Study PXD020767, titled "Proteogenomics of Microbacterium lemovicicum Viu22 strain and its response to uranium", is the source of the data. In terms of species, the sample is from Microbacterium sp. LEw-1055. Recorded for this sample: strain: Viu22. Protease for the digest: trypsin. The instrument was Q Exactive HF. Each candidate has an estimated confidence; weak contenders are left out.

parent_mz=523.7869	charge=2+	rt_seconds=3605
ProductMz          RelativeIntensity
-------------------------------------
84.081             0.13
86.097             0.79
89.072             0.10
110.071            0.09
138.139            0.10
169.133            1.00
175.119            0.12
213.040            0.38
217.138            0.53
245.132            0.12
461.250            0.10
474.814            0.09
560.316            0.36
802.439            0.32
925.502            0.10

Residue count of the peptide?
A total of 9 residues.

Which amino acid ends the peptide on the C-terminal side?
Residue: arginine (R).

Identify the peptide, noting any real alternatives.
{"LMELVNATR": 0.99}

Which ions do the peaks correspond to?
86.097,imm. L/I
175.119,y1
217.138,a2
245.132,b2
461.250,y4
560.316,y5
802.439,y7

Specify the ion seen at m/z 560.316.
For m/z 560.316, the assignment is y5: the last 5 residues (VNATR), charge 1+.

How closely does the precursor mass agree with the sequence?
Referenced to the computed m/z of 523.7868, the error is +0.2 ppm.

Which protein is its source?
Leucine--tRNA ligase (leuS, A0A147FBN1, Microbacterium testaceum), residues 729 to 737.